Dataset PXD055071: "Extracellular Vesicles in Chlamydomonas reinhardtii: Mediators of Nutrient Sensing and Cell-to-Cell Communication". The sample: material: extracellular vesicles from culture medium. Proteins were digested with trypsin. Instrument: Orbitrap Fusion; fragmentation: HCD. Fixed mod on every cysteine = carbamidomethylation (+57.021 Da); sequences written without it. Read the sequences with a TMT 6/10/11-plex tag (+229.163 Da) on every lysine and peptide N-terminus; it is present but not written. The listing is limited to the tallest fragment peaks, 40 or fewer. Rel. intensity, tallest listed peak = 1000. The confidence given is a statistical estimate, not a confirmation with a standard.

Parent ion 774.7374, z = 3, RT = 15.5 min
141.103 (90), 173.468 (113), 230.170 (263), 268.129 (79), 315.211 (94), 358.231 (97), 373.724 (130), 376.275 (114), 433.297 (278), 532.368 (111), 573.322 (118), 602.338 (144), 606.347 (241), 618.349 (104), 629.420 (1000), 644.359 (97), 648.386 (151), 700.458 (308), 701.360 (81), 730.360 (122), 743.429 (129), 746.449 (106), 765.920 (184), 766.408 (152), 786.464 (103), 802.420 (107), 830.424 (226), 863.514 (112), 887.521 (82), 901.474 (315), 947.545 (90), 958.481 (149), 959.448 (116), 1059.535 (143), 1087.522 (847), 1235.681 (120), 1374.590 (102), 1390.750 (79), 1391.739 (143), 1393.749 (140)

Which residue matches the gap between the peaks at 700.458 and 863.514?
A difference of 163.056 is observed; it matches tyrosine (Y), residue mass 163.063.

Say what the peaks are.
y_1+ 376.275, y_2+ 433.297, y_3+ 532.368, y_4+ 629.420, y_4++ 315.211, y_5+ 700.458, y_6+ 863.514, y_10+ 1235.681, y_10++ 618.349, b_4+ 573.322, b_5+ 644.359, b_7+ 830.424, b_8+ 901.474, b_9+ 958.481, b_10+ 1087.522, y_14-H2O++ 802.420, a_10+ 1059.535, whole tag 230.170

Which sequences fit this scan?
SAGQAGEAGEPSTSYAPVGK
Probability correct: 99%
Lower-ranked matches: none

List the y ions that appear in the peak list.
y1, y2, y3, y4, y5, y6 and y10.

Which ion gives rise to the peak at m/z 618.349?
The identity of the m/z 618.349 peak is y_10++: the last 10 residues (PSTSYAPVGK), charge 2+.